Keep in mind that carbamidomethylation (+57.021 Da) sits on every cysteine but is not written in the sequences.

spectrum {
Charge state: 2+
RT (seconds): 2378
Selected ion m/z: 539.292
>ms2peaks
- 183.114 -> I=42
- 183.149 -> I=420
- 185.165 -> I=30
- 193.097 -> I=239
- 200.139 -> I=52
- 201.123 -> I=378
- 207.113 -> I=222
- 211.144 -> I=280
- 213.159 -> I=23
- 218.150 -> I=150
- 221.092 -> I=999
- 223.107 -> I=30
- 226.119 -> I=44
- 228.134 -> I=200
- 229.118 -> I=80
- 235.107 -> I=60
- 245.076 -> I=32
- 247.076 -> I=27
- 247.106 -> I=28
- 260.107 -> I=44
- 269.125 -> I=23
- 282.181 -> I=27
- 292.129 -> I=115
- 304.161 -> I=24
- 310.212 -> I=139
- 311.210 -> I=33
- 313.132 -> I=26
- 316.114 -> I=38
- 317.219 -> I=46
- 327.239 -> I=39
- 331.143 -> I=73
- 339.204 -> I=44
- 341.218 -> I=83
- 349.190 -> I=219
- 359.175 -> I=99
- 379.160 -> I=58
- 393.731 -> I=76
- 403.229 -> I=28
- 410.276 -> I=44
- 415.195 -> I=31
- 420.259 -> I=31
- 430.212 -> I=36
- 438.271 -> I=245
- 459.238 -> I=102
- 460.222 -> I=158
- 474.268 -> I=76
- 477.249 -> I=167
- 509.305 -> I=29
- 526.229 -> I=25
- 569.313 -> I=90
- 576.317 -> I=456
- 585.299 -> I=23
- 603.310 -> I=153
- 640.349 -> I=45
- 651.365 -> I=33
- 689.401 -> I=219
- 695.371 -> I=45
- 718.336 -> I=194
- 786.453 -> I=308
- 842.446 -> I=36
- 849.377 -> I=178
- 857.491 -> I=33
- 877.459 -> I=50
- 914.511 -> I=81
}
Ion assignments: 218.15 (y2 +AK) | 349.19 (y3 +M) | 477.25 (y4 +Q) | 576.32 (y5 +V) | 689.40 (y6 +I) | 786.45 (y7 +P) | 393.73 (y7++) | 857.49 (y8 +A) | 914.51 (y9 +G) | 221.09 (b2 +YG) | 292.13 (b3 +A) | 200.14 (y2-H2O) | 201.12 (y2-NH3) | 459.24 (y4-H2O) | 460.22 (y4-NH3) | 193.10 (a2) | 183.15 (int PI-CO) | 185.17 (int IV-CO) | 211.14 (int PI) | 213.16 (int IV) | 226.12 (int GAP) | 228.13 (int VQ) | 260.11 (int QM) | 282.18 (int API) | 310.21 (int PIV) | 331.14 (int QMA) | 339.20 (int GAPI) | 341.22 (int IVQ) | 359.18 (int VQM) | 430.21 (int VQMA) | 438.27 (int PIVQ) | 569.31 (int PIVQM) | 640.35 (int PIVQMA)
Suggested sequence: YGAPIVQMAK
Probability correct: 0.99
Competing matches: none in contention
Modified residues: none
Share of listed intensity explained: 76%
Organism: Leishmania mexicana
Observed mass: 1076.569 Da
Likely interfering peptide: DLMDEAVER (2+, m/z 539.25): 229.12 (b2) | 304.16 (y2) | 403.23 (y3) | 474.27 (y4) | 603.31 (y5) | 718.34 (y6) | 849.38 (y7)

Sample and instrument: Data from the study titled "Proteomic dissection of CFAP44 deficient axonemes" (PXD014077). The biological source of the sample is Leishmania mexicana MHOM/GT/2001/U1103. Sample details: strain: MHOM/GT/2001/U1103 Cas9 T7; material: flagellar skeletons (axonemes) of promastigotes; genotype: parental (Cas9 T7); extract: detergent- and salt-insoluble flagellar skeleton fraction. Digestion: trypsin. Spectra from Q Exactive, fragmentation method HCD.